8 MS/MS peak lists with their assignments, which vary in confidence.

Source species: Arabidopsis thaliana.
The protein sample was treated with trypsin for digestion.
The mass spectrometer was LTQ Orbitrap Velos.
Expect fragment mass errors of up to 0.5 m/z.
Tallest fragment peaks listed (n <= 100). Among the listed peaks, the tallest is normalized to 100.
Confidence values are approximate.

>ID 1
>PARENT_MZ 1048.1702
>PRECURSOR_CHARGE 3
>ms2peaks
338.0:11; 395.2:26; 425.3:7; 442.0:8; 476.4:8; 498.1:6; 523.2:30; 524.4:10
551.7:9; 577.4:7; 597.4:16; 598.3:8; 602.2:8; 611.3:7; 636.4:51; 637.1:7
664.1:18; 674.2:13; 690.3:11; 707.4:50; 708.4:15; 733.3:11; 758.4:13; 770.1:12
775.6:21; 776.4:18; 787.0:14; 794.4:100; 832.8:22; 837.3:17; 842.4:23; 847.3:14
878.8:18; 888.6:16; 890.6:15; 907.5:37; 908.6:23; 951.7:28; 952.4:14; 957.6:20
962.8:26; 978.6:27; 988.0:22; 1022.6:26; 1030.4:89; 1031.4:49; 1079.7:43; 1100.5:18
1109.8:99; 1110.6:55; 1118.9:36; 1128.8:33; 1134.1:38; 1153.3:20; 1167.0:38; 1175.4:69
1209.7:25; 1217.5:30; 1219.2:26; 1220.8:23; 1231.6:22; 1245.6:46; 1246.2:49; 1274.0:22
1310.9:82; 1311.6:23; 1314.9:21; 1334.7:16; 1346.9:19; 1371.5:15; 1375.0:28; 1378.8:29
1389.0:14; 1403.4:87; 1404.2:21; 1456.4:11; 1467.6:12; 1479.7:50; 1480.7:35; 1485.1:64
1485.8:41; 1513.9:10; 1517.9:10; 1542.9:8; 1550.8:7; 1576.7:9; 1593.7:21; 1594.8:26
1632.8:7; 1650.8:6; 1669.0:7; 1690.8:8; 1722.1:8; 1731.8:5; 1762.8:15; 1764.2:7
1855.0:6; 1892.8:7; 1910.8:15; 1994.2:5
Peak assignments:
794.4,y7
1109.8,b21-H2O(2+)
1403.4,b27(2+)
1310.9,b25(2+)
1175.4,b22(2+)
1485.1,b28(2+)
636.4,y5
1479.7,b13
707.4,y6
1079.7,y10
907.5,y8
1118.9,b21(2+)
1480.7,b13 isotope
523.2,y4
1217.5,y22(2+)
1378.8,b12
1375.0,b26(2+)
978.6,y9
1594.8,b14 isotope
395.2,y3
1209.7,b23-H2O(2+)
842.4,a8
908.6,y8 isotope
1231.6,b11
832.8,y16(2+)
1274.0,y23(2+)
988.0,b18-H2O(2+)
1593.7,b14
775.6,y15(2+)
597.4,b6
708.4,y6 isotope
890.6,y8-NH3
952.4,b17-H2O(2+)
690.3,y6-NH3
598.3,b6 isotope
1690.8,b15
611.3,y12(2+)
Interpretation: N(+0.98)GDPIVLC(+57.02)FVDFTNPAC(+57.02)AATALSALQGYR (prob. 90%)
Intensity explained: 53%
Bonds covered: 18 of 28
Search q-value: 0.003

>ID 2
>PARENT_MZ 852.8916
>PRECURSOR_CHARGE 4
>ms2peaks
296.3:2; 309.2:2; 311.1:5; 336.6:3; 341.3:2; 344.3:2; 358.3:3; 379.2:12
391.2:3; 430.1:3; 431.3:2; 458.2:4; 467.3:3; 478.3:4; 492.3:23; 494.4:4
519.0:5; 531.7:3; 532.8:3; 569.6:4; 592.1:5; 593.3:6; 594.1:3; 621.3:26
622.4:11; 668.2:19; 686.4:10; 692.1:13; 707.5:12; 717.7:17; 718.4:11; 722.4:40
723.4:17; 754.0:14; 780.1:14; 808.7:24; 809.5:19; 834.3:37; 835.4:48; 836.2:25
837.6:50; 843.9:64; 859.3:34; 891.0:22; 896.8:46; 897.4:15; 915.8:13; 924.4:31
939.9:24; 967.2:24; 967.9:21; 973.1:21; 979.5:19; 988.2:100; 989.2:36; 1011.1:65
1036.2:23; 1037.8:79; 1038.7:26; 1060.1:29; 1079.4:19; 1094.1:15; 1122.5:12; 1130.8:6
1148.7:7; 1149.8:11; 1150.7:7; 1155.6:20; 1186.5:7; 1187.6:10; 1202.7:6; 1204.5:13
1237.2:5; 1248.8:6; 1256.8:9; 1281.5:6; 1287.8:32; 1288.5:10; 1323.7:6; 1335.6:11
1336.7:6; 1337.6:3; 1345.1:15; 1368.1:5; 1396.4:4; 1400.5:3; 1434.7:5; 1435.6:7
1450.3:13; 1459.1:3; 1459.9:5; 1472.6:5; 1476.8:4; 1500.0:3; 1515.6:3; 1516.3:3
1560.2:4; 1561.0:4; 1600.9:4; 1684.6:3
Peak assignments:
988.2,y18(2+)
1037.8,y19(2+)
837.6,b16-H2O(2+)
835.4,y7
896.8,b17(2+)
722.4,y6
859.3,y15(2+)
1287.8,b24(2+)
621.3,y5
492.3,y4
1036.2,b10
723.4,y6 isotope
1345.1,y24(2+)
915.8,y16(2+)
1450.3,b27-H2O(2+)
379.2,y3
622.4,y5 isotope
1335.6,b12
1186.5,b22(2+)
1130.8,y20(2+)
1336.7,b12 isotope
593.3,b6
1434.7,b13
311.1,y5(2+)
1459.1,b27(2+)
594.1,b6 isotope
1515.6,b28(2+)
Interpretation: ADDSGFQSNNLWVGSLTPETTESDLTELFGR with a sodium ion in place of a proton (+21.982 Da) (unlocalised) (prob. 90%)

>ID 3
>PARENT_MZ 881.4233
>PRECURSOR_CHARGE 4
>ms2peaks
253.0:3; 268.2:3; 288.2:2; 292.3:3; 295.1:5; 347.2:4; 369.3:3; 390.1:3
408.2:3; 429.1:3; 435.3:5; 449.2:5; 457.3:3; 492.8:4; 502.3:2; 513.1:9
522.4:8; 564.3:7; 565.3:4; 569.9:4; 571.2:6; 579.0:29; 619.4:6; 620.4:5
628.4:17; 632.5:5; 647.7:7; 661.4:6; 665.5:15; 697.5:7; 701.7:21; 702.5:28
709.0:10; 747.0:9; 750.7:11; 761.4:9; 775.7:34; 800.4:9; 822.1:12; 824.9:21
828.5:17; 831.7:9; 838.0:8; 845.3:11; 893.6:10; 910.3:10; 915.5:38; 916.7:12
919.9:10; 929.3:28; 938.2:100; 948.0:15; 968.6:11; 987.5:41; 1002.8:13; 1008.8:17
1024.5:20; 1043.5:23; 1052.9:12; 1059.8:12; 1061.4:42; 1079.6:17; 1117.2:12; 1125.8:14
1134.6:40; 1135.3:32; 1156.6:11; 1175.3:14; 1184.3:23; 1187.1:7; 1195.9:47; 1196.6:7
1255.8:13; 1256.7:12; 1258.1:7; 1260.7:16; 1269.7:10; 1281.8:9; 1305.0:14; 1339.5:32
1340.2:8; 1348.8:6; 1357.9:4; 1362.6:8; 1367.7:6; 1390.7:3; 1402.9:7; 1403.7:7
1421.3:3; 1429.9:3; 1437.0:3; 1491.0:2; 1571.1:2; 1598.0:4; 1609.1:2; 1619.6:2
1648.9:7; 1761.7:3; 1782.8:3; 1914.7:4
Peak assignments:
938.2,y15(2+)
1195.9,b20(2+)
1061.4,y17(2+)
987.5,y16(2+) or b25(3+)
1134.6,y18(2+)
915.5,y7
775.7,b13(2+)
1339.5,b23-H2O(2+)
579.0,b10(2+)
1043.5,b9
1184.3,y19(2+)
824.9,b14(2+)
628.4,b11(2+)
1008.8,b17(2+)
1079.6,b27(3+)
828.5,y6
665.5,y5
1175.3,y19-H2O(2+)
1305.0,b22(2+)
1125.8,y18-H2O(2+)
1255.8,b11
1117.2,b28(3+)
916.7,y7 isotope
1256.7,b11 isotope
968.6,y8-H2O
1156.6,b10
522.4,b9(2+)
564.3,y4
1402.9,b12
697.5,b6
1648.9,b14
435.3,y3
1429.9,b24(2+)
288.2,y2
Interpretation: (+42.01)-HYAVAIGC(+57.02)EIVFFVPDREEDFASYTEFLR (prob. 75%)

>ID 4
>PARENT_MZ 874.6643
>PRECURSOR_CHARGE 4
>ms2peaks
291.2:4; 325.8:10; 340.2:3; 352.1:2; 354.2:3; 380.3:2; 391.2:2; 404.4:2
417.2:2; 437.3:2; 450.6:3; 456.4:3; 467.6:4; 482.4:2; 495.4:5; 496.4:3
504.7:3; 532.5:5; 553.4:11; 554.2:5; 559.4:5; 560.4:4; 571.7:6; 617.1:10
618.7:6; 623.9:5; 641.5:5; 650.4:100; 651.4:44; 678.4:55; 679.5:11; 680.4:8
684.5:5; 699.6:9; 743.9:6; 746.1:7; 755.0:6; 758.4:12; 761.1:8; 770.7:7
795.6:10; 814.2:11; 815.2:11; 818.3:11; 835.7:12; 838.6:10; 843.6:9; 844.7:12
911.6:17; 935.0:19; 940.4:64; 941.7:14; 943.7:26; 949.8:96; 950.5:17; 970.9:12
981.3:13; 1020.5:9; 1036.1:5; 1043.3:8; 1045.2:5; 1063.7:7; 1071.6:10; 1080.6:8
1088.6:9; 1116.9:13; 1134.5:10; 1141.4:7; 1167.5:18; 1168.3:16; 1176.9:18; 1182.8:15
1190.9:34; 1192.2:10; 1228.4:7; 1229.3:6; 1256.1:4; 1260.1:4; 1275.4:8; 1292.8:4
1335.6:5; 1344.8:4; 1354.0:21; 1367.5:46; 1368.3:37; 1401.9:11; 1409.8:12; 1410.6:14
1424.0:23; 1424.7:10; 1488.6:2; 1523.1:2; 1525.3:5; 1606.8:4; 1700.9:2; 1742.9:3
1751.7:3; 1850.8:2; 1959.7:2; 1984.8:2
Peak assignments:
650.4,y6
1367.5,y25(2+) or b25(2+)
651.4,y6 isotope
1190.9,b21(2+)
1424.0,b26(2+)
1167.5,y21(2+)
1116.9,y11
553.4,y5
325.8,y6(2+)
1424.7,y26(2+)
699.6,b13(2+)
554.2,y5 isotope
456.4,y4
Interpretation: (+27.99)-GPQTVHDASNQSFQQYGNQYTPAGQLPPPPSR (prob. 10%) / GPQTVHDAS(+27.99)NQSFQQYGNQYTPAGQLPPPPSR (prob. 10%) / GPQT(+27.99)VHDASNQSFQQYGNQYTPAGQLPPPPSR (prob. 5%) / GPQTVHDASNQS(+27.99)FQQYGNQYTPAGQLPPPPSR (prob. 5%)
Localization is not certain.

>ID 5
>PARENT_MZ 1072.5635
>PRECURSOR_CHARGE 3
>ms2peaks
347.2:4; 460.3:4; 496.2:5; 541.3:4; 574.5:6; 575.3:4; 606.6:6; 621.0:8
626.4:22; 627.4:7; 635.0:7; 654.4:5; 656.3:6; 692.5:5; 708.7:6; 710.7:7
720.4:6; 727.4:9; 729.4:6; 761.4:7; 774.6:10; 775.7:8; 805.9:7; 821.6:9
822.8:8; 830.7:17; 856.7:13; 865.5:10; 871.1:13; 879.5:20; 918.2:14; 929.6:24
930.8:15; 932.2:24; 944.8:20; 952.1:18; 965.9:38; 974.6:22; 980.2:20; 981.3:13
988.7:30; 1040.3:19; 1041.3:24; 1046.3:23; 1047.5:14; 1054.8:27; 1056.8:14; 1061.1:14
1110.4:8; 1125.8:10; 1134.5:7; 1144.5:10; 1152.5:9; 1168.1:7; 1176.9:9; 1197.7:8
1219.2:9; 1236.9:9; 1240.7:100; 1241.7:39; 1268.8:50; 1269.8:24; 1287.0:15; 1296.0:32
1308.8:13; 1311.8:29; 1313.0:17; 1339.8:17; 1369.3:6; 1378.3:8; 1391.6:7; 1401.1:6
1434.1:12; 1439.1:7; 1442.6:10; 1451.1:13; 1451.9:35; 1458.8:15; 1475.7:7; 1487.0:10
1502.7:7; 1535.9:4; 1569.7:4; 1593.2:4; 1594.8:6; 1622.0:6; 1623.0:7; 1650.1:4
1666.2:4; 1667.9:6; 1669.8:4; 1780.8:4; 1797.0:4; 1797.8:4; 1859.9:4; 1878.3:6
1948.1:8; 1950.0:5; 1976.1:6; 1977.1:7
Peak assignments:
1240.7,y12
1241.7,y12 isotope
1296.0,b26(2+)
988.7,b20(2+)
1311.8,y13
932.2,y18(2+)
929.6,y9
626.4,y6
879.5,b18(2+)
1313.0,y13 isotope
1458.8,y14
1451.1,b29(2+)
1144.5,b23(2+)
727.4,y7
1152.5,b12
621.0,y12(2+)
1977.1,b20 isotope
1623.0,y15 isotope
627.4,y6 isotope
1594.8,b17
1622.0,y15
1976.1,b20
1950.0,y19
Interpretation: (+27.99)-IIGFHGSAGGNLNSLGAYFAPLTTTTPLTPAK (prob. 30%) / IIGFHGS(+27.99)AGGNLNSLGAYFAPLTTTTPLTPAK (prob. 5%)
Localization is not certain.

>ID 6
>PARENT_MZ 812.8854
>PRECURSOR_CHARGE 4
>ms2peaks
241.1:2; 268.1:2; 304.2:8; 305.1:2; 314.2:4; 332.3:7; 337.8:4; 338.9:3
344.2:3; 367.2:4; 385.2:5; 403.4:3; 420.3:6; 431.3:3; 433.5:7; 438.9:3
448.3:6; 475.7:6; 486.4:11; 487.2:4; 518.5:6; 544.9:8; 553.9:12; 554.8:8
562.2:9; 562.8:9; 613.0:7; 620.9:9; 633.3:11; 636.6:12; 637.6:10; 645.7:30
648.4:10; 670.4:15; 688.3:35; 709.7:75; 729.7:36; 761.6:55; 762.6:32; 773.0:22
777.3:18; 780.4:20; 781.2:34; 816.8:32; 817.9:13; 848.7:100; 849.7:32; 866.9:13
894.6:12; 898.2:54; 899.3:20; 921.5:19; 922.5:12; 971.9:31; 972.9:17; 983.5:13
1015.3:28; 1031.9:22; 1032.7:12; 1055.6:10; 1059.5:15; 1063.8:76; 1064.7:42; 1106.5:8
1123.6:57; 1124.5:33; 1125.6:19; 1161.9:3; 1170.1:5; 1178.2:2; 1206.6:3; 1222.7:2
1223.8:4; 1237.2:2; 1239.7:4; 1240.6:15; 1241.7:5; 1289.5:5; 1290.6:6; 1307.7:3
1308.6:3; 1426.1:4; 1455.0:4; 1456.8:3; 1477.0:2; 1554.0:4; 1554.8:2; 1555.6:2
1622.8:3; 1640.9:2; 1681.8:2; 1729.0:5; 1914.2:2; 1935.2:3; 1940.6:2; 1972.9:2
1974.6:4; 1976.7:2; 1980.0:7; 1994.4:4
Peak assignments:
848.7,y16(2+)
1063.8,y20(2+)
709.7,y20(3+)
1123.6,b9
761.6,y14(2+)
898.2,y17(2+)
688.3,y5
1124.5,b9 isotope
971.9,y18(2+)
1015.3,y19(2+)
780.4,b6
777.3,b13(2+)
670.4,y5-H2O
894.6,b7
633.3,b5
648.4,y18(3+)
562.2,b9(2+)
1106.5,b9-NH3
1290.6,b11-NH3
385.2,y3
1307.7,b11
1622.8,b14-H2O
1308.6,b11 isotope
1178.2,y22(2+)
1640.9,b14
Interpretation: (+42.01)-SRTDMFNNDPSFVSSPHSTGIPGSM(+15.99)RPLR (prob. 60%) / (+42.01)-SRTDMFNNDPSFVSSPH(+15.99)STGIPGSMRPLR (prob. 10%) / (+42.01)-SRTDMFNNDPSFVSSPHSTGIP(+15.99)GSMRPLR (prob. 5%)
Localization is not certain.

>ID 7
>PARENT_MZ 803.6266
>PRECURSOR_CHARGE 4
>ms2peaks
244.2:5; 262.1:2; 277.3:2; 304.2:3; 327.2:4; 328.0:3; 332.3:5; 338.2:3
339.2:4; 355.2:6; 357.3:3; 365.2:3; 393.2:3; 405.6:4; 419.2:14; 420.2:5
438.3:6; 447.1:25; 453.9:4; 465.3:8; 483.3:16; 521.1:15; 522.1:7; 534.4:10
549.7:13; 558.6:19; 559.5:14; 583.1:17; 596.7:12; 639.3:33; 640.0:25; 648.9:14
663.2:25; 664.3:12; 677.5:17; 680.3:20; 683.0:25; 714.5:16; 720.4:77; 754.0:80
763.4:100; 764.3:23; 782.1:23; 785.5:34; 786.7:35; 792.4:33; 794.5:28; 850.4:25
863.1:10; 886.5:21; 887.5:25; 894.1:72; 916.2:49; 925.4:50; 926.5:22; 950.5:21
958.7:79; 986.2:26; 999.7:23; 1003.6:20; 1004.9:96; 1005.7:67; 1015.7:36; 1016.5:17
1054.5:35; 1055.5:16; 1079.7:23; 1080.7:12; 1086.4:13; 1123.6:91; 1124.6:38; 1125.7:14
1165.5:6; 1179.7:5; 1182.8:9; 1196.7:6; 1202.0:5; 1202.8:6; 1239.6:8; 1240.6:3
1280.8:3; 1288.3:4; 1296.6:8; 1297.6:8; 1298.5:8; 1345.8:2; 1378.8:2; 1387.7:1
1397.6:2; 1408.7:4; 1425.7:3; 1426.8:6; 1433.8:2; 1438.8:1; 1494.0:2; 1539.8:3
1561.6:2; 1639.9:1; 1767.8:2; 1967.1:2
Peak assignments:
763.4,b19(3+)
958.7,b15(2+)
720.4,b18(3+)
894.1,b14(2+)
925.4,y9
1015.7,b17(2+)
1054.5,y10
785.5,b6-H2O
639.3,b15(3+)
850.4,b21(3+)
663.2,y7
1079.7,b18(2+)
926.5,y9 isotope
1003.6,b26(3+)
677.5,b17(3+)
1055.5,y10 isotope
648.9,y13(2+)
419.2,y5
596.7,b14(3+)
664.3,y7 isotope
534.4,y6
1296.6,y13
1297.6,y13 isotope
1239.6,y12
1165.5,y11-NH3
1202.0,b20(2+)
420.2,y5 isotope
405.6,y8(2+)
1240.6,y12 isotope
304.2,b2
1425.7,y14
Interpretation: M(+15.99)RLEKEIETYHNLLEGGQEDFES(+27.99)SGAGK (prob. 50%) / M(+15.99)RLEKEIETYHNLLEGGQEDFESS(+27.99)GAGK (prob. 35%)
Localization is not certain.

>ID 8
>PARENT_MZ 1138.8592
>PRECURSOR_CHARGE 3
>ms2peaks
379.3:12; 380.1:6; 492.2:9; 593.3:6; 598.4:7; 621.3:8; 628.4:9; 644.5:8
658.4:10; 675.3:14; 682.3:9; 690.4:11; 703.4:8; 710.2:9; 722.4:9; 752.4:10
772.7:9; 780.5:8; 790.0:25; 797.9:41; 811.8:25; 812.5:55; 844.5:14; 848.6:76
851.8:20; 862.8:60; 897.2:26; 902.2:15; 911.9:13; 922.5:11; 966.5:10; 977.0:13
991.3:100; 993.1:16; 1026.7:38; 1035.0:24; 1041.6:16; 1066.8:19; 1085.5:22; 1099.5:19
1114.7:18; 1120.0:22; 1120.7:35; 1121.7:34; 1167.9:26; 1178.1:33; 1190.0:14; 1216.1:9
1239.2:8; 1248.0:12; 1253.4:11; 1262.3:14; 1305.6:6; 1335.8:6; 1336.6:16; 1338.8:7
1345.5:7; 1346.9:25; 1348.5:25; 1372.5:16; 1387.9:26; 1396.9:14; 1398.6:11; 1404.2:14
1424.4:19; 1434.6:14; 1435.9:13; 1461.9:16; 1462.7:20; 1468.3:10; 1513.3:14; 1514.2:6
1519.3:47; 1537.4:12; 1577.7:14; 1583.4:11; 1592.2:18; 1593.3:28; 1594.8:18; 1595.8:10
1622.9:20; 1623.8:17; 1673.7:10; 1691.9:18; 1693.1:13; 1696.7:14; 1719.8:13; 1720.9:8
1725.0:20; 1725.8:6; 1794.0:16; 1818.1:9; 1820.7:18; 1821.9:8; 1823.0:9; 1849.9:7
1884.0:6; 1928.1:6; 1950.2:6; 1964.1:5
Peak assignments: nothing assigned
Interpretation: unassigned